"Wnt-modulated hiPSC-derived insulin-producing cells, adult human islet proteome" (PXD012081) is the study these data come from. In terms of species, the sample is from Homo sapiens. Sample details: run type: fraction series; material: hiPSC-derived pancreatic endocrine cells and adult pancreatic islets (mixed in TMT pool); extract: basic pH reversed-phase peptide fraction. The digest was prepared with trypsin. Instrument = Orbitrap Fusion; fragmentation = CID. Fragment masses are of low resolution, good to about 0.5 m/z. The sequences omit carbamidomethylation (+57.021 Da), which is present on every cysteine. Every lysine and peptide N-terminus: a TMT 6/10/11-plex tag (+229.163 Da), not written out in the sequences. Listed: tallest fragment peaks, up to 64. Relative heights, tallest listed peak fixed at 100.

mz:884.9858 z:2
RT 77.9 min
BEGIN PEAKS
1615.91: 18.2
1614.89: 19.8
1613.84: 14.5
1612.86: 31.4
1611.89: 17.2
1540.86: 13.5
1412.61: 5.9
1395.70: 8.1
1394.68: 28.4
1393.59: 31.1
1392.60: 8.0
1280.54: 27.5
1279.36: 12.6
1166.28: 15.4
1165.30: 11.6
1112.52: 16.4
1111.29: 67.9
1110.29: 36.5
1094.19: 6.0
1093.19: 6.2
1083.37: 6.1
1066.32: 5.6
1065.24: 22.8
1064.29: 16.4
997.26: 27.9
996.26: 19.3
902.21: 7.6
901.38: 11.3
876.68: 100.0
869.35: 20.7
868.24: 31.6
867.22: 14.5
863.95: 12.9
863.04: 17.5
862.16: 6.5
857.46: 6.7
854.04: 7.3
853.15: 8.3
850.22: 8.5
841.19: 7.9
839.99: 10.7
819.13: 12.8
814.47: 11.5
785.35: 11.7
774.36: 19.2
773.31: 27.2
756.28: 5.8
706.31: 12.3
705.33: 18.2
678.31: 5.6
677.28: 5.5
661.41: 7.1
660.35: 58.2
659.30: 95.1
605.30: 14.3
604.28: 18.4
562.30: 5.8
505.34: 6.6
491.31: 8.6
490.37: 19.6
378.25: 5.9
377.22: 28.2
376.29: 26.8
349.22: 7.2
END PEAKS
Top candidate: FLNTYQNPGEK
P(correct): 99%
Calculated monoisotopic mass: 1767.9561 Da; Share of listed intensity explained: 43%; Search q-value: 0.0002; Protein: Paraneoplastic antigen Ma1 (PNMA1, Q8ND90); Location: 250-260; Neutral mass: 1767.957 Da; Order not shown by the fragments: none
Ion assignments: y1 +K (376.29); y2 +E (505.34); y3 +G (562.30); y4 +P (659.30); y5 +N (773.31); y6 +Q (901.38); y7 +Y (1064.29); y8 +T (1165.30); y9 +N (1279.36); y10 +L (1392.60); b1 +F (377.22); b2 +L (490.37); b3 +N (604.28); b4 +T (705.33); b5 +Y (868.24); b6 +Q (996.26); b7 +N (1110.29); b10 +PGE (1393.59); y5-NH3 (756.28); a1 (349.22); a4 (677.28); b1 13C (378.25); b2 13C (491.31); b5 13C (869.35); y6 13C (902.21); b10 13C (1394.68)